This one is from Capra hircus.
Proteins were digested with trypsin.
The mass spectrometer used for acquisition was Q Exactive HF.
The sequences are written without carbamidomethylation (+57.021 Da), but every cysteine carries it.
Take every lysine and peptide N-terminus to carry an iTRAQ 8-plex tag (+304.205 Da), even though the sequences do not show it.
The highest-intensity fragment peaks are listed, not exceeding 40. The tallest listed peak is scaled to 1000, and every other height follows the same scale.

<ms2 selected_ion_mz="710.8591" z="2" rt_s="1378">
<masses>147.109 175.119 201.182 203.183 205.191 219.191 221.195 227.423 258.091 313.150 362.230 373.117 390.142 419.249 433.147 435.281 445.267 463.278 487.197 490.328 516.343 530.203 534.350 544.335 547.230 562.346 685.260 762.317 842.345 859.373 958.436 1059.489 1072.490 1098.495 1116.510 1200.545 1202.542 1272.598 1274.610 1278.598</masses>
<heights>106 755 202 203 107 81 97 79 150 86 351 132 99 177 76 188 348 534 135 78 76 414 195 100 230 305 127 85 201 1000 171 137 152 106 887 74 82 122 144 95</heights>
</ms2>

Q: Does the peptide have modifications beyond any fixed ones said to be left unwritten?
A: The answer is no.

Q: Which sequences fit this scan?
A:
1. GTVPGGTPCDR	very high, 99%

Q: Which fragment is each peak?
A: 175.12 = y1; 547.23 = y4; 762.32 = y7; 859.37 = y8; 958.44 = y9; 1059.49 = y10; 362.23 = b1; 463.28 = b2; 562.35 = b3; 433.15 = y3-NH3; 530.20 = y4-NH3; 842.35 = y8-NH3; 445.27 = b2-H2O; 544.34 = b3-H2O; 435.28 = a2; 534.35 = a3; 258.09 = internal-PC; 313.15 = internal-PGGT; 373.12 = internal-PCD

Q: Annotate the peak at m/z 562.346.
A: m/z 562.346: b3, the first 3 residues (GTV), charge 1+.

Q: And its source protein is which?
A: Laminin subunit beta 2 (A0A8C2SJ17), residues 528 to 538 (other genes whose proteins hold it: 1).

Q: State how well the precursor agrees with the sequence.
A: The theoretical value, m/z 710.8614, yields a relative error of -3.3 ppm.

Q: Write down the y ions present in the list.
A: y1, y4, y7, y8, y9 and y10.